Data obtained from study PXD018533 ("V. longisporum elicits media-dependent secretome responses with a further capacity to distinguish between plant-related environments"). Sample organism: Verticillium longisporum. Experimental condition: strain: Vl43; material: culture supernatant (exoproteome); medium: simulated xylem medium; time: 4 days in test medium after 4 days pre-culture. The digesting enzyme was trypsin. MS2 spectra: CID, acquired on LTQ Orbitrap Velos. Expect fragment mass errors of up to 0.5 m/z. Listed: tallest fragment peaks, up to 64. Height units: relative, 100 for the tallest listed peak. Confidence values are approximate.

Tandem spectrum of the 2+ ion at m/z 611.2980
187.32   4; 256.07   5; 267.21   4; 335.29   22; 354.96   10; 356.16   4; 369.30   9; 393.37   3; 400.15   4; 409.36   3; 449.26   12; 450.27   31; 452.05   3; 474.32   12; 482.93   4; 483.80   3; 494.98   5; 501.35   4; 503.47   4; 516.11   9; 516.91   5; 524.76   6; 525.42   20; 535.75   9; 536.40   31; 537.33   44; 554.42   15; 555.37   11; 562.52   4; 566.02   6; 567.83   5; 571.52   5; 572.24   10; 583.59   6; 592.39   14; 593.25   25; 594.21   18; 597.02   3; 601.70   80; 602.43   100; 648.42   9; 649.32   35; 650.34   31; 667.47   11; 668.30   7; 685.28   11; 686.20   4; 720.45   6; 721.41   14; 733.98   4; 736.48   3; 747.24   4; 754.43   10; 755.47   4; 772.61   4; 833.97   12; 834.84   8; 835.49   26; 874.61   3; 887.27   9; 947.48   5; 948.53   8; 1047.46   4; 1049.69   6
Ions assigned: {"335.29": "y2", "369.30": "b4-H2O", "450.27": "y3", "501.35": "b5", "525.42": "y9++", "537.33": "y4", "554.42": "b6-H2O", "572.24": "b6", "602.43": "p-H2O++", "650.34": "y5", "667.47": "b7-H2O", "721.41": "y6", "754.43": "b8-H2O", "772.61": "b8", "835.49": "y7", "948.53": "y8", "1047.46": "b10", "1049.69": "y9"}
Potential peptides:
1. TATINALSN[+0.9840]C[+57.0215]R (confident, 99%)
Modifications: deamidation on N9 and carbamidomethylation on C10
Elemental formula: C48H84N16O19S
Calculated mass: 1220.5819 Da
Error: -0.4 ppm
Backbone bonds with an ion: 9 of 10
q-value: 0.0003
Order taken from the database: T1-A2